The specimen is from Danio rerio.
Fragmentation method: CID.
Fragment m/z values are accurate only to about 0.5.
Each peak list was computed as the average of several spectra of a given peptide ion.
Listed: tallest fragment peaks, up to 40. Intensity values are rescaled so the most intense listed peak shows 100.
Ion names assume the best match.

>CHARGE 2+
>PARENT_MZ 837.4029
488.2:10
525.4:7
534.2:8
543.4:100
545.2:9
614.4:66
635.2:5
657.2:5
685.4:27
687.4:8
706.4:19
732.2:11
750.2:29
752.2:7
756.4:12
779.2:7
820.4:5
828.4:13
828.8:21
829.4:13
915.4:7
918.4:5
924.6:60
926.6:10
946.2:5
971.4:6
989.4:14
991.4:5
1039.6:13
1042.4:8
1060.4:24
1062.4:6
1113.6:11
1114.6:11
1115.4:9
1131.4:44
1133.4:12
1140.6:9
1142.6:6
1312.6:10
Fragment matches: 543.4 (y5), 614.4 (y6), 685.4 (y7), 756.4 (y8), 924.6 (y10), 1039.6 (y11), 1140.6 (y12), 1312.6 (y14), 706.4 (y15(2+)), 534.2 (b5), 635.2 (b6), 750.2 (b7), 918.4 (b9), 989.4 (b10), 1060.4 (b11), 1131.4 (b12), 525.4 (y5-H2O), 732.2 (b7-H2O), 971.4 (b10-H2O), 1042.4 (b11-H2O), 828.4 (p-H2O(2+))
Proposed sequence: MMVGDTDPAAAAPGTIR, probability 99%
PTMs: none
Elemental formula: C69H116N20O24S2
Calculated monoisotopic mass: 1672.7913 Da
Bond coverage: 9 of 16
Order not fixed by the main ion series: G4-D5, P8-A9, P13-R17